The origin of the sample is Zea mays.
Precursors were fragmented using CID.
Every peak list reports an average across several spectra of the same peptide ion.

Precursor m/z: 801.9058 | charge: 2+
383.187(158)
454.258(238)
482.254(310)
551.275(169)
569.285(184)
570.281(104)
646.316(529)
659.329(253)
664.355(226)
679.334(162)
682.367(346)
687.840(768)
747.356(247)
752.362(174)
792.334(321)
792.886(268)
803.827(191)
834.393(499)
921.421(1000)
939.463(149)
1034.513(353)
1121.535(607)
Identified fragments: 646.316: y6 | 747.356: y7 | 834.393: y8 | 921.421: y9 | 1034.513: y10 | 1121.535: y11 | 659.329: y13^2 | 687.840: y14^2 | 752.362: y15^2 | 383.187: b4 | 482.254: b5 | 569.285: b6 | 682.367: b7 | 551.275: b6-H2O | 664.355: b7-H2O | 939.463: b10-H2O | 454.258: a5 | 792.886: precursor-H2O^2 | 570.281: b6+i
Interpretation: VEGPVSLSSTPSMSPK
Confidence in the match: very high
Molecular formula: C68H115N17O25S
Calculated monoisotopic mass: 1601.7971 Da